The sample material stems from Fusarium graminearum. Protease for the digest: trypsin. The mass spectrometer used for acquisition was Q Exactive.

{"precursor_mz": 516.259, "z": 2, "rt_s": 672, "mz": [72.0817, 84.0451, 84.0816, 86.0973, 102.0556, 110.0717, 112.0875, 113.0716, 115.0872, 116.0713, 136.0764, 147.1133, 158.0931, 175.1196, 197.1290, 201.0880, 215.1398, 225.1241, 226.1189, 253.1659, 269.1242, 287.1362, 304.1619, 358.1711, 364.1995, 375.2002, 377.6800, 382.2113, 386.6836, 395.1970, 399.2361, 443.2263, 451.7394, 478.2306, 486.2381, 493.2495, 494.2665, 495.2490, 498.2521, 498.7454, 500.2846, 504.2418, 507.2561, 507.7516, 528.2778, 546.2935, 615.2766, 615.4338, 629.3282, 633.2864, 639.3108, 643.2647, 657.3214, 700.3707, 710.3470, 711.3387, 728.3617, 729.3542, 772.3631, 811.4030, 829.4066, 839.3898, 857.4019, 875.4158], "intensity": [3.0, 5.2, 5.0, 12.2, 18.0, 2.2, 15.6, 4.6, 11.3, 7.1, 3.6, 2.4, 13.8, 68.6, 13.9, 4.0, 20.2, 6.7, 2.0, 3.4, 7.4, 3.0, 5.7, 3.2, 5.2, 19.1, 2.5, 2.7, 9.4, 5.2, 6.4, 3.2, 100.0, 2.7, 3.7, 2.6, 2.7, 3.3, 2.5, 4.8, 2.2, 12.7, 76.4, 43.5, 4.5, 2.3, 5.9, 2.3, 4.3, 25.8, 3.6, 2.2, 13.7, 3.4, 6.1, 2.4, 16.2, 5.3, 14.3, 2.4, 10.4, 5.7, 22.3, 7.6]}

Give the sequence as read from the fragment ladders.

With m/z 516.259 and charge 2+, the precursor has a neutral mass of 1030.503 Da.

y series, reading in from the C-terminus, initial value water plus a proton (19.018):
y1 175.1196: +156.1018 = R
y2 304.1619: +129.0423 = E
y3 375.2002: +71.0383 = A
y4 504.2418: +129.0416 = E
y5 633.2864: +129.0446 = E
The whole peptide (MH+) lies 398.22 above the last y ion, matching a stretch of undetermined residues

For the b series, read from the N-terminus and start from a proton (1.007):
b(n) 399.2361: +398.2288 = a stretch of undetermined residues
b(n) 528.2778: +129.0417 = E
b(n) 657.3214: +129.0436 = E
b(n) 728.3617: +71.0403 = A
b(n) 857.4019: +129.0402 = E
Subtracting water and the last b ion from MH+: 156.10 = R

So far the sequence reads <gap 398.2288>EEAER, with masses in place of the unread parts.

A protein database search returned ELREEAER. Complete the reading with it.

ELR accounts for the 398.2288 gap (calc. 398.228).
Whole peptide: calculated 1030.504 Da, measured 1030.503.

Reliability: 0.99
Peak labels: 84.0451 immonium E-18, 86.0973 immonium L/I, 102.0556 a1, 112.0875 immonium R-17, 158.0931 y1-17, 175.1196 y1, 201.0880 internal EA, 215.1398 a2, 225.1241 b2-18, 287.1362 y2-17, 304.1619 y2, 358.1711 y3-17, 375.2002 y3, 382.2113 b3-17, 386.6836 y6-17^2, 395.1970 y6^2, 399.2361 b3, 443.2263 y7-17^2, 451.7394 y7^2, 500.2846 a4, 504.2418 y4, 507.2561 precursor-18^2, 507.7516 precursor-17^2, 528.2778 b4, 615.2766 y5-18, 629.3282 a5, 633.2864 y5, 639.3108 b5-18, 657.3214 b5, 710.3470 b6-18, 711.3387 b6-17, 728.3617 b6, 772.3631 y6-17, 829.4066 a7, 839.3898 b7-18, 857.4019 b7